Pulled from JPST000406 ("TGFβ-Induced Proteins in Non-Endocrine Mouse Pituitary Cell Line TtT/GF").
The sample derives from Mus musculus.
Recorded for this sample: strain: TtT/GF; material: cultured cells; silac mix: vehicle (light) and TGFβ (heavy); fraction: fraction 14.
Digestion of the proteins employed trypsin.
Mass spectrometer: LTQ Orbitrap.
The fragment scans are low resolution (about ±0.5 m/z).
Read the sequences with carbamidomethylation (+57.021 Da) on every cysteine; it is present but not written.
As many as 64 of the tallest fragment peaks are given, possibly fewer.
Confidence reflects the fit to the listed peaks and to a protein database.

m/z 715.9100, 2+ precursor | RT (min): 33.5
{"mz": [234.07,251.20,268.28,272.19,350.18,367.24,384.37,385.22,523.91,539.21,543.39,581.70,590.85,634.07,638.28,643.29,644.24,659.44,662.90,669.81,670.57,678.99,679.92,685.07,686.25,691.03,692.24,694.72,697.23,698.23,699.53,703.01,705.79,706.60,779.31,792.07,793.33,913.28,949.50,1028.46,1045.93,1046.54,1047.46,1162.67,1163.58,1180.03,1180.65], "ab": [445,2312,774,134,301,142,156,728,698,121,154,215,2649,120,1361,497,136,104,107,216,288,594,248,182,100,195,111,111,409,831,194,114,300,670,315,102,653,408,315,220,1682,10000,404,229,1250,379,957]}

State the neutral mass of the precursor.
In daltons, 1429.805, from (m/z − 1.00728) × 2.

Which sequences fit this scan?
LHK[+6.0201]PPVDVGVDSR[+6.0201]
Confidence: secure, 99%

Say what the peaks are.
234.07 b2-NH3; 251.20 b2; 268.28 y2; 367.24 b3-H2O; 385.22 b3; 523.91 y10^2+; 539.21 y5; 590.85 y11^2+; 638.28 y6; 793.33 b7; 1028.46 y10-H2O; 1046.54 y10; 1047.46 y10 iso1; 1162.67 y11-H2O; 1163.58 b11; 1180.65 y11

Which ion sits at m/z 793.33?
The ion observed at m/z 793.33 is b7. It represents the first 7 residues (LHKPPVD), charge 1+.